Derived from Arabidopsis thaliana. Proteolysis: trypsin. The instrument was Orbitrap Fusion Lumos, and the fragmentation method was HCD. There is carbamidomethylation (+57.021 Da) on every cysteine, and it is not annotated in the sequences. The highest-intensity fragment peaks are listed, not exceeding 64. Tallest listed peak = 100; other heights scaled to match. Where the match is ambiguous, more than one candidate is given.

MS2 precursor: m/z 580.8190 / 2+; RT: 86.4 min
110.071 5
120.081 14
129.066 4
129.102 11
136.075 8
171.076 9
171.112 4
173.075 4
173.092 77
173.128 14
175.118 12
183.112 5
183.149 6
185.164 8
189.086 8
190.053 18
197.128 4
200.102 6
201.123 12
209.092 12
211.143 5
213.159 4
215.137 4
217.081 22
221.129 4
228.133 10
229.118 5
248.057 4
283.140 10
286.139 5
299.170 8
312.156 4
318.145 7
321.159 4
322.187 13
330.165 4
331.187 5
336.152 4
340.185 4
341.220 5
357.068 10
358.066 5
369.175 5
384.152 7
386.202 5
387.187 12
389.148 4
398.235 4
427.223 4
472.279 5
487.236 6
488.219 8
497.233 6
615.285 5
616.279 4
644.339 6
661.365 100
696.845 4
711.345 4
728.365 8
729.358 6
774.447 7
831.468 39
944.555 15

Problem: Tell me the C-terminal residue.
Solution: Arginine, written R.

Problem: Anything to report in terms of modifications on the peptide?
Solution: Nope.

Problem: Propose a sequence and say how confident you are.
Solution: TDLGLPLEFR (confidence 0.99)

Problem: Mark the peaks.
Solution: immonium F (120.081), int. LG (171.112), y1 (175.118), int. LP-CO (183.149), a2 (189.086), int. DL-CO (201.123), int. LP (211.143), b2 (217.081), int. DL (229.118), int. DLG (286.139), b3-H2O (312.156), y2 (322.187), b3 (330.165), y5 2+ (331.187), int. PLE (340.185), b4-H2O (369.175), b4 (387.187), y5-NH3 (644.339), y5 (661.365), y6 (774.447), y7 (831.468), y8 (944.555)

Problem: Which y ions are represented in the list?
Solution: y1, y2, y5, y6, y7 and y8.

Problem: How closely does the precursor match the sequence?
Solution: m/z (calc) = 580.8191; error = -0.2 ppm.